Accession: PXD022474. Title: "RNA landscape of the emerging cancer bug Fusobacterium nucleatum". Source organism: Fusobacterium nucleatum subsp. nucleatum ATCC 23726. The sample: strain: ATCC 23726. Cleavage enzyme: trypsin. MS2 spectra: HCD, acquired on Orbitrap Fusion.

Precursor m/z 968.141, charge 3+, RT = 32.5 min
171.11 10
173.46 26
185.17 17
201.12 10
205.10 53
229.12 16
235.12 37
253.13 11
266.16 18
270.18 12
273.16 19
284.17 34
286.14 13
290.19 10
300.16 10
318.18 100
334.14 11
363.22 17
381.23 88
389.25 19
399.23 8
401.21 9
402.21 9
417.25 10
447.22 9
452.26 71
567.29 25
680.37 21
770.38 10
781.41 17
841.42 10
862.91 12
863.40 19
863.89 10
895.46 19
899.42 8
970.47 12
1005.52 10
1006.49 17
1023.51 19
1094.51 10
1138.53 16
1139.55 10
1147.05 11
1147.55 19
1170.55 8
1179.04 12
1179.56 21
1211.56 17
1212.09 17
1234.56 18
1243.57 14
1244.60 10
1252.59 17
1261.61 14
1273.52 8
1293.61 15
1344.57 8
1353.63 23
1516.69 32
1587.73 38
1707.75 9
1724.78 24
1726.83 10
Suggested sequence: FGIVEGLM(ox)TTIHAYTNDQNTLDAPHK (almost certain, 99%)
PTMs: oxidation on M8
Calculated monoisotopic mass: 2901.3967 Da
Matched intensity: 74%
Backbone bonds with an ion: 18 of 25
From protein: Glyceraldehyde-3-phosphate dehydrogenase (gap, D5RAR0)
Protein's organism: Fusobacterium nucleatum
Observed mass: 2901.401 Da
Annotated peaks:
mz,ion
318.18,b3
381.23,y3
452.26,y4
205.10,b2
1587.73,y14
235.12,internal-PH
284.17,y2
1516.69,y13
567.29,y5
1724.78,y15
1353.63,y12
680.37,y6
1023.51,y9
863.40,y15^2+i
389.25,a4
895.46,y8
1234.56,y11-H2O
266.16,y2-H2O
1006.49,y9-NH3
363.22,y3-H2O
1252.59,y11
781.41,y7
229.12,internal-VE
1138.53,y10
1243.57,y22^2
1261.61,b23^2
286.14,internal-VEG
1179.04,y21^2
270.18,internal-GIV
862.91,y15^2
417.25,b4
1005.52,y9-H2O
201.12,internal-VE-CO
290.19,a3
171.11,internal-GI
300.16,internal-EGL
1707.75,y15-NH3
1170.55,y21-NH3^2